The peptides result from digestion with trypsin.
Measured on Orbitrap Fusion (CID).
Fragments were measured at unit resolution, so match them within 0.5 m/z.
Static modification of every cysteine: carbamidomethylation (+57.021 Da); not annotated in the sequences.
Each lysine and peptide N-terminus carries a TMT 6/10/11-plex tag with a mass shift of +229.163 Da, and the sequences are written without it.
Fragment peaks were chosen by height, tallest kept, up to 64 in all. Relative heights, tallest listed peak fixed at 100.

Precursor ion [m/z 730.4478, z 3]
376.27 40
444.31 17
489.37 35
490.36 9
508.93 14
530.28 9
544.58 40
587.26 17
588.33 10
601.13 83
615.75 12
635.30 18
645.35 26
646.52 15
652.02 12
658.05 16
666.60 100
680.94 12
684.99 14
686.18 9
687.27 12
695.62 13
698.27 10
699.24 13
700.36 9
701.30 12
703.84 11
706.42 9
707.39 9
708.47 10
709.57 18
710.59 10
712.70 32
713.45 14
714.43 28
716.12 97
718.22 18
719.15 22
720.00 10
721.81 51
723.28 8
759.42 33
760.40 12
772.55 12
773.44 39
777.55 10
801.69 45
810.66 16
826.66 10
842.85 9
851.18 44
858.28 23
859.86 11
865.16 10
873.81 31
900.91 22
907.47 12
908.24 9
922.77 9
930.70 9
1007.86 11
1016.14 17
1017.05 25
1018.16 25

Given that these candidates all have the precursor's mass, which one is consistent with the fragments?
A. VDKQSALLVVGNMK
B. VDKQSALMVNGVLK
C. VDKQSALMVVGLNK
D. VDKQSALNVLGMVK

B, sequence VDKQSALMVNGVLK.

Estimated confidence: 0.99
Identified fragments: 666.60 is b(8)^2 | 716.12 is b(9)^2 | 601.13 is b(7)^2 | 801.69 is b(11)^2 | 851.18 is b(12)^2 | 376.27 is y(1) | 544.58 is b(6)^2 | 773.44 is a(3) or b(10)^2 | 489.37 is y(2) | 759.42 is y(5) | 873.81 is y(12)^2 | 645.35 is y(4) | 587.26 is y(9)^2 | 444.31 is b(2) | 508.93 is b(5)^2 | 907.47 is b(13)^2 | 760.40 is y(5) 13C | 490.36 is y(2) 13C